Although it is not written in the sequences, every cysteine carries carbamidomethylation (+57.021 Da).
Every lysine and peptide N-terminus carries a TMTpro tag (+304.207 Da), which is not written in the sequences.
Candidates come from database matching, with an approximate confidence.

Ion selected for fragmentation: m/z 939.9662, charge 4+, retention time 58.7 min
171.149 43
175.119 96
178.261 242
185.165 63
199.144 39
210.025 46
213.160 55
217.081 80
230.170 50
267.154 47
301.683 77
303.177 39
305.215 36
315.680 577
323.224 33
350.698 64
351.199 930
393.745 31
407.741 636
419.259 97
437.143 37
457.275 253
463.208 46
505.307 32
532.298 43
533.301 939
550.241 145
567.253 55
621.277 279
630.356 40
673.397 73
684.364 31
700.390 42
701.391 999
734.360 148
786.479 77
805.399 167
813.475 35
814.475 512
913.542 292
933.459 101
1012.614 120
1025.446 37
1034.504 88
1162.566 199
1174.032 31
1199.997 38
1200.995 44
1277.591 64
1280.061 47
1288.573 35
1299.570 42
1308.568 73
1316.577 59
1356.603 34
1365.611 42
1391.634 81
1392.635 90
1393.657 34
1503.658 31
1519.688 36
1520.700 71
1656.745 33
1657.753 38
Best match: NNPAIVVIGNNGQINYDHQNDGATQALASCQR [99%]
Calculated monoisotopic mass: 3755.8359 Da
Error: -0.0 ppm
Share of listed intensity explained: 58%
Source protein: Protein ERGIC-53 (Lman1, Q9D0F3)
Stretches of unproven order: G9-N11, G12-D17, G22-A23
Peak annotations:
| m/z | ion |
|---|---|
| 701.391 | b4 |
| 533.301 | b2 |
| 814.475 | b5 |
| 913.542 | b6 |
| 621.277 | y5 |
| 1162.566 | y11 |
| 805.399 | y7 |
| 734.360 | y6 |
| 550.241 | y4 |
| 1012.614 | b7 |
| 933.459 | y8 |
| 419.259 | b1 |
| 175.119 | y1 |
| 1392.635 | y13 iso1 |
| 1034.504 | y9 |
| 1391.634 | y13 |
| 786.479 | a5 |
| 673.397 | a4 |
| 1277.591 | y12 |
| 185.165 | int(IV-CO) |
| 1316.577 | y24(2+) |
| 213.160 | int(IV) |
| 463.208 | y3 |
| 171.149 | int(VV-CO) |
| 630.356 | b3 |
| 303.177 | y2 |
| 199.144 | int(VV) |
| 1657.753 | y15 iso1 |
| 1519.688 | y14 |
| 305.215 | tag ion |
| 1656.745 | y15 |
| 505.307 | a2 |
| 1174.032 | y21(2+) |
| 684.364 | b4-NH3 |

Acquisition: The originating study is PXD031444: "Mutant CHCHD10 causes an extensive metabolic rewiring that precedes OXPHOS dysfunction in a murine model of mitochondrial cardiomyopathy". The sample analysed here came from Mus musculus. The sample: material: heart. Proteolytic enzyme: trypsin. Precursors were fragmented using HCD; instrument: Orbitrap Fusion Lumos.